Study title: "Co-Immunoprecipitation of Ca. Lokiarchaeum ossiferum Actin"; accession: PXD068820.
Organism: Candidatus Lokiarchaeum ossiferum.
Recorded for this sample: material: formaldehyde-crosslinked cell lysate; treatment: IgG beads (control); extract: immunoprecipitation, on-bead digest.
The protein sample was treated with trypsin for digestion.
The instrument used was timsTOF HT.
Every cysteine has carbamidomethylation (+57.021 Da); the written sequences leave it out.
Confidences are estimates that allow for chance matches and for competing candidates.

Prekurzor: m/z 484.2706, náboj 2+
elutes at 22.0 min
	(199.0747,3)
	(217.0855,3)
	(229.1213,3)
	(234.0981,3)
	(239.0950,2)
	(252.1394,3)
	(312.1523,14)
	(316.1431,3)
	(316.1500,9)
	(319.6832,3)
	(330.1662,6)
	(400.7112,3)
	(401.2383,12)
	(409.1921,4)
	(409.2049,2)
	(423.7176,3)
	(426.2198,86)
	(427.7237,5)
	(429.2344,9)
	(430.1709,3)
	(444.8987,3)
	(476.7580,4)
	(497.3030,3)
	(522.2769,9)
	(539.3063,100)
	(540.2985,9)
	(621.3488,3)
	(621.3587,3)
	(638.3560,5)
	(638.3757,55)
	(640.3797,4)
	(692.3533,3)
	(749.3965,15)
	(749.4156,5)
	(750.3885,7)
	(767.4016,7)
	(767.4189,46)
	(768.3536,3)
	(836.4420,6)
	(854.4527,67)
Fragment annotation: b3-H2O 312.1523 | int. SEV 316.1500 | b3 330.1662 | a4 401.2383 | y4-NH3 409.1921 | y4 426.2198 | y8++ 427.7237 | b4 429.2344 | y5-NH3 522.2769 | y5 539.3063 | y6-NH3 621.3488 | b7-H2O 638.3560 | y6 638.3757 | y7-H2O 749.3965 | y7-NH3 750.3885 | y7 767.4189 | y8-H2O 836.4420 | y8 854.4527
Possible peptides: {"LSEVLGGHR": 0.99}
Monoisotopic mass: 966.5247 Da
Precursor mass error: +2.0 ppm
Intensity explained: 86%
Source protein: Crotonobetainyl-CoA reductase (NEF87_003131, A0ABY6HW85)
Residues: 406-414
Species: Candidatus Lokiarchaeum
Neutral mass: 966.527 Da